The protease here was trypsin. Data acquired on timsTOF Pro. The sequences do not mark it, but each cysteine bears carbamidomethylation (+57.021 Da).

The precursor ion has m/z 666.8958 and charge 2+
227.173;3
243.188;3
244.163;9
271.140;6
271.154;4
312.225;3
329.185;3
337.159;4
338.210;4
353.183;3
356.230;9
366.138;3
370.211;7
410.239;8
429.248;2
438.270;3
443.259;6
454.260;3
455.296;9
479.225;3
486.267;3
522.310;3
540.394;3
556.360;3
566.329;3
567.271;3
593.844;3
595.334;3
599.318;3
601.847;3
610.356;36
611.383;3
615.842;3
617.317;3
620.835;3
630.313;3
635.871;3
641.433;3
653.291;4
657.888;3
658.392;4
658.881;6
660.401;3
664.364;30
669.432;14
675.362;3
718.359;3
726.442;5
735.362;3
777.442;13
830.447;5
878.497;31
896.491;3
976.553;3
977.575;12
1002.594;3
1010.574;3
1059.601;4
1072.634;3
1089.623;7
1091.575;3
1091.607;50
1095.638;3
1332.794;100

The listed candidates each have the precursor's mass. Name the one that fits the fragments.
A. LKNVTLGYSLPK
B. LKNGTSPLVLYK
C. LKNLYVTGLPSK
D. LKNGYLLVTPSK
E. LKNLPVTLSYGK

A
Matched b and y fragment ions: 14 for A, 5 for B, 6 for C, 6 for D and 5 for E.

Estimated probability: 99%
Fragment annotation: precursor 1332.79, y10 1091.61, y11 2+ 610.36, y8 878.50, y6 664.36, b6 669.43, y7 777.44, y9 977.58, b4 455.30, y2 244.16, b3 356.23, b10 1089.62, internal KNVT 443.26, b7 726.44, precursor-NH3 2+ 658.39, precursor-H2O 2+ 657.89, b4-NH3 438.27, b11 2+ 593.84, y11-NH3 2+ 601.85, a6 641.43, b9 976.55